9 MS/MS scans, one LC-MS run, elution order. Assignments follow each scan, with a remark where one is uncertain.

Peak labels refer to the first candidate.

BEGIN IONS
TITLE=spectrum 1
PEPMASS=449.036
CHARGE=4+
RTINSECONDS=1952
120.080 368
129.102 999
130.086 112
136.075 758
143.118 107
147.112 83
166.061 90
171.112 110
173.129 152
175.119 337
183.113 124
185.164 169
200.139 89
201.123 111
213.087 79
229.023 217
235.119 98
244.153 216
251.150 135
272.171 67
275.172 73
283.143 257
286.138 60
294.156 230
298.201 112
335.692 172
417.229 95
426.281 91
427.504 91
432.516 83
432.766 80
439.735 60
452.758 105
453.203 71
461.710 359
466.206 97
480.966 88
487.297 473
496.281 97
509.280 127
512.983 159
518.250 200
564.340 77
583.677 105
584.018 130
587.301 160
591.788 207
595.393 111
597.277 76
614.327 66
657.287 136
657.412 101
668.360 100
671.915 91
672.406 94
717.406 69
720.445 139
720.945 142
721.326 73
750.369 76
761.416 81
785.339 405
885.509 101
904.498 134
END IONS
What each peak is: y1 +R = 175.119; y2 +P = 272.171; y5 +PLL = 595.393; y5++ = 298.201; y12++ = 671.915; y13++ +P = 720.445; y14+++ +P = 512.983; b2++ +KK = 129.102; b9++ = 487.297; y13++ isotope = 720.945
Sequence: KKPPPRPTAPKPLLPR [probable, 90%]
Source protein: Tyrosine-protein phosphatase non-receptor type 23 (PTPN23, Q9H3S7)
Protein positions: 714-729

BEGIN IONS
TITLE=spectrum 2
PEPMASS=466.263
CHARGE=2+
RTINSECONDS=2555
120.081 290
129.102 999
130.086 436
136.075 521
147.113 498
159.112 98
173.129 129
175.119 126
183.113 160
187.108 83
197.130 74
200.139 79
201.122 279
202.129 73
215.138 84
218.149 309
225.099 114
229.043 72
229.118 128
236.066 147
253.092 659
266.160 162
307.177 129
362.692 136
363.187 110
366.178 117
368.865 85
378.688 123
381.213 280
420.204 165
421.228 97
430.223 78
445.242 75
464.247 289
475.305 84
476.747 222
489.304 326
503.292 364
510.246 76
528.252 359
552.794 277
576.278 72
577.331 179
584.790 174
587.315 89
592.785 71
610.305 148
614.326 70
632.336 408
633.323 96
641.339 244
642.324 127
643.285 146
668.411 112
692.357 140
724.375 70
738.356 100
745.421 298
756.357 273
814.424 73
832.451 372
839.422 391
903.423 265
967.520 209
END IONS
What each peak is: y1 +R = 175.119; y5 = 503.292; y6 +E = 632.336; y7 +L = 745.421; y8 +S = 832.451; b2 +VS = 187.108; y6-H2O = 614.326; a2 = 159.112
Sequence: VSLEGGTLR [probable, 90%]
Source protein: Metal transporter CNNM1 (CNNM1, Q9NRU3)
Protein positions: 55-63
Likely also present: LDHKFDLM[Oxidation]YAK (3+, m/z 466.23): y1 = 147.113; y2 = 218.149; b2 = 229.118; b3 = 366.178; y3 = 381.213; y4 = 528.252; b5 = 641.339; y6 = 756.357; y7 = 903.423

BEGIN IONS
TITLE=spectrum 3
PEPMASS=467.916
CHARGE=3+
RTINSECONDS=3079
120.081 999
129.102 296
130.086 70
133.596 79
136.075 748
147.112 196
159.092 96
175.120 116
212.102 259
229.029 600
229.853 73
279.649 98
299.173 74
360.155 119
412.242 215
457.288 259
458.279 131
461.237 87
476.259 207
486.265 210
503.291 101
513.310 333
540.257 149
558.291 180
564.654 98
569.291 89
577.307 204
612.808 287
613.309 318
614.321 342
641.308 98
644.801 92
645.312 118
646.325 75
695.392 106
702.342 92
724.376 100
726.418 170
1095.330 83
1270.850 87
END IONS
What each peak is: y1 +K = 147.112; y5 = 461.237; y6 +P = 558.291; y6++ = 279.649; y7 +S = 645.312; y8 +G = 702.342; y1-H2O = 129.102; y1-NH3 = 130.086; internal-PDF = 360.155; imm(F) = 120.081
Sequence: KVPDFLGSPGAEGK [probable, 90%]
Source protein: Intraflagellar transport protein 140 homolog (IFT140, Q96RY7)
Protein positions: 353-366

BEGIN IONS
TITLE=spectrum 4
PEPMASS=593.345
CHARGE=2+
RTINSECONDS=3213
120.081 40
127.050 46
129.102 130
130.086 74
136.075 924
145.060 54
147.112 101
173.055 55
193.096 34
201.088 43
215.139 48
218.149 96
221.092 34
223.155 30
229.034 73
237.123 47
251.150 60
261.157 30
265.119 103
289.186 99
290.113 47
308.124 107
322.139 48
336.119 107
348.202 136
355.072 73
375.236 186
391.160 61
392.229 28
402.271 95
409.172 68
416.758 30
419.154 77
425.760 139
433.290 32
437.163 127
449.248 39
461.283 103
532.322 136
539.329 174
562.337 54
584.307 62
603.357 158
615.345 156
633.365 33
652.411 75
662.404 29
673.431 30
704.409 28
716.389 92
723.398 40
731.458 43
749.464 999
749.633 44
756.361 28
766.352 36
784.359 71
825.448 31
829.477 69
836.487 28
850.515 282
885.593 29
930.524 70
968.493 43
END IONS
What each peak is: y1 +K = 147.112; y2 +N = 261.157; y6 = 615.345; y7 +T = 716.389; y8 +L = 829.477; y9 +T = 930.524; y1-H2O = 129.102; y1-NH3 = 130.086
Sequence: AALTLTPSAVNK [probable, 90%]
Source protein: Iron-sulfur cluster assembly 1 homolog, mitochondrial (ISCA1, Q9BUE6)
Protein positions: 23-34

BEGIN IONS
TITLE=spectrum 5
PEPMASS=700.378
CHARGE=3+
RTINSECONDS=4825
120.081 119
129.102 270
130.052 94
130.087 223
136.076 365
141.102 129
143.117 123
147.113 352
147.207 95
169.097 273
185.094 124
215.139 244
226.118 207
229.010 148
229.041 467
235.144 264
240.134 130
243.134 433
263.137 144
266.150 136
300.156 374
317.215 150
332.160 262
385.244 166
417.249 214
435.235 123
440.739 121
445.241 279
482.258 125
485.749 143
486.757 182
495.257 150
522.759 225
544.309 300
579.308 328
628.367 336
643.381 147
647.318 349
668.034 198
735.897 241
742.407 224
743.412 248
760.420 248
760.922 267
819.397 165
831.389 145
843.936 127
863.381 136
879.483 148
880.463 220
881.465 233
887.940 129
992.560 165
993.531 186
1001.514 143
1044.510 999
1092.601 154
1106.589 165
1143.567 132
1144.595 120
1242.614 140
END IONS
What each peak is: y1 +K = 147.113; y3 +C[Carbamidomethyl]K = 435.235; y5 +PD = 647.318; y7 +TA = 819.397; y9 +PQ = 1044.510; y9++ = 522.759; y10 +V = 1143.567; y15++ = 843.936; y18++ +EGI = 993.531; b2 +LE = 243.134; b3 +G = 300.156; y1-H2O = 129.102; y1-NH3 = 130.087; a2 = 215.139; internal-PAY = 332.160; internal-IPAY = 445.241; internal-PQTAP = 495.257; internal-PAYIV = 544.309; internal-PAYIVV = 643.381; imm(Y) = 136.076
Sequence: LEGIPAYIVVPQTAPDC[Carbamidomethyl]KK [confident, 99%]
Source protein: Serine racemase (SRR, Q9GZT4)
Protein positions: 97-115

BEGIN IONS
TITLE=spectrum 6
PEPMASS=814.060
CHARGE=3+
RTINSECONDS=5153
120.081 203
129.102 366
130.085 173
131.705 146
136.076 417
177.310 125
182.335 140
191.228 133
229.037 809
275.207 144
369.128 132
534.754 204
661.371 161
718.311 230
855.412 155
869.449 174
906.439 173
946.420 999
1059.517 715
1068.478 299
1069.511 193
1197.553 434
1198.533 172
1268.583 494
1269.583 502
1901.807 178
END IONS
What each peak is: y2 +KK = 275.207; y5 +EWA = 661.371; y8++ +YDE = 534.754; y9 +E = 1197.553; y10 +A = 1268.583; b6 = 718.311; b8 +LD = 946.420; b9 +I = 1059.517; y1-H2O = 129.102; y1-NH3 = 130.085; imm(Y) = 136.076; y10 isotope = 1269.583
Sequence: KVC[Carbamidomethyl]DNTLDIIAEYDEEWAKK [probable, 90%]
Source protein: Kinesin-associated protein 3 (KIFAP3, Q92845)
Protein positions: 651-670

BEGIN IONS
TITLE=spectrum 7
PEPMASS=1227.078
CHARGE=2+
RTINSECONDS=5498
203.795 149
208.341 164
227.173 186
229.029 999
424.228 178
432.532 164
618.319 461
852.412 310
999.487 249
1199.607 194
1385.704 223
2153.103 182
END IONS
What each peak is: y7 = 618.319; y9 +AY = 852.412; y10 +F = 999.487; y12 +TV = 1199.607; b2 +LI = 227.173
Sequence: LIEGC[Carbamidomethyl]FEGYNATVFAYGQTGAGK [possible, 60%]

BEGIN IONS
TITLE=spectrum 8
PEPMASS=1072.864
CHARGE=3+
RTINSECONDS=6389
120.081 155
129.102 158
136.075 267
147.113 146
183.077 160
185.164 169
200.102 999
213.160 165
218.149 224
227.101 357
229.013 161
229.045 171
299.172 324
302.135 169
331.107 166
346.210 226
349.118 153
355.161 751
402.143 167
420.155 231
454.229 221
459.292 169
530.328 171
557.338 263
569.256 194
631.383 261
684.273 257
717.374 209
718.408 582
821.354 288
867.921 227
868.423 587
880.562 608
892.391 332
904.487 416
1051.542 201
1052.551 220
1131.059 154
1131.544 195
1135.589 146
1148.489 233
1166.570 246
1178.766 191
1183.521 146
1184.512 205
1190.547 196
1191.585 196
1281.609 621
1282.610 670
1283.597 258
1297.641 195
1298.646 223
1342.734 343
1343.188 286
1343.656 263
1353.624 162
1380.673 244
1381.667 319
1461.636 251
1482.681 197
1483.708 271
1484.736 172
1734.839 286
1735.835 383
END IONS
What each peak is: y1 +K = 147.113; y6 = 717.374; y11 = 1297.641; y20++ = 1131.059; b2 +VL = 213.160; y1-H2O = 129.102; y24-NH3++ = 1343.656; b24-NH3++ = 1298.646; a2 = 185.164; imm(F) = 120.081
Sequence: VLTEAVDDITSVDDFLSVSENHILEDVNK [possible, 60%]

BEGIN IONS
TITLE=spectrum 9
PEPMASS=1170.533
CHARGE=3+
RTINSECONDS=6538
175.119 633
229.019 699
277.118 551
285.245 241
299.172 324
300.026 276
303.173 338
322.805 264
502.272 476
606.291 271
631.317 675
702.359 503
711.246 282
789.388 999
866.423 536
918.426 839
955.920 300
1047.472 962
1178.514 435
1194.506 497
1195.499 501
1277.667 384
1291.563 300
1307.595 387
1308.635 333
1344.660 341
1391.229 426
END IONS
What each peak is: y1 +R = 175.119; y2 +Q = 303.173; y4 +QA = 502.272; y5 +E = 631.317; y6 +A = 702.359; y7 +S = 789.388; y8 +E = 918.426; y9 +E = 1047.472; y10 +M[Oxidation] = 1194.506; y11 +L = 1307.595; b2 +EF = 277.118; b7 = 866.423; b11 = 1277.667; b5-H2O = 606.291; internal-LAN = 299.172
Sequence: EFIFSELLANLYSC[Carbamidomethyl]GDQNTLM[Oxidation]EESAEQAQR [probable, 90%]
Source protein: Dynamin-1 (DNM1, Q05193)
Protein positions: 695-724

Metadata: The sample is from Homo sapiens. Sample conditions: material: frontal cortex; clinical group: Alzheimer's disease. The protease here was trypsin. Instrument: Orbitrap Eclipse; fragmentation: HCD.